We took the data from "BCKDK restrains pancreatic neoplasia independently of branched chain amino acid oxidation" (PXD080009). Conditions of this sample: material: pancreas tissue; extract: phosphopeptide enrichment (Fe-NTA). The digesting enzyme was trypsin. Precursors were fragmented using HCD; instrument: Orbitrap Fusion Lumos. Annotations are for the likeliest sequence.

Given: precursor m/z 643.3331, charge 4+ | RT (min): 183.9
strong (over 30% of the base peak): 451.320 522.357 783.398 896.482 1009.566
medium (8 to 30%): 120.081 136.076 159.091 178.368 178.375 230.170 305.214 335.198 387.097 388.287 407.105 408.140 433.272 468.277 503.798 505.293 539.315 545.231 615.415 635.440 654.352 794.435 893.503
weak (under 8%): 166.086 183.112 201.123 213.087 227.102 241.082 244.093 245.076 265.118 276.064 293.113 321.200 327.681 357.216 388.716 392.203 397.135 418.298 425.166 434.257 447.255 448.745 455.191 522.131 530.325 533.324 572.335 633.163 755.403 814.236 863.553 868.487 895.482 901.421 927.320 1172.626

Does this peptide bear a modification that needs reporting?
Yes. To be listed: a TMTpro tag on the N-terminus, carbamidomethylation on C9 and a TMTpro tag on K15.

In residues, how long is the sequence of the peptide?
The peptide is 15 residues long.

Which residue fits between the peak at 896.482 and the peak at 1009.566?
The peaks are 113.084 apart, matching leucine or isoleucine (L/I) with residue mass 113.084.

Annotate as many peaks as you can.
m/z 451.320: y1 +K[+304.2071]
m/z 522.357: y2 +A
m/z 635.440: y3 +I
m/z 863.553: y5 +DL
m/z 468.277: b1 +[+304.2071]-Y
m/z 654.352: b2 +W
m/z 783.398: b3 +E
m/z 896.482: b4 +L
m/z 1009.566: b5 +I
m/z 1172.626: b6 +Y
m/z 755.403: a3
m/z 868.487: a4
m/z 245.076: internal-ED
m/z 265.118: internal-YE-CO
m/z 276.064: internal-DC[+57.0215]
m/z 293.113: internal-YE
m/z 407.105: internal-DC[+57.0215]M
m/z 408.140: internal-YED
m/z 522.131: internal-DC[+57.0215]MD
m/z 136.076: imm Y
m/z 159.091: imm W
m/z 305.214: cleaved tag

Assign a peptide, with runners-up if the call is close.
[+304.2071]-YWELIYEDC[+57.0215]MDLIAK[+304.2071]
How sure: very high

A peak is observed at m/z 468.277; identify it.
m/z 468.277: b1, the first residue (Y), charge 1+.

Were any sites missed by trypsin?
No site was missed.

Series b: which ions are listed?
b1, b2, b3, b4, b5 and b6.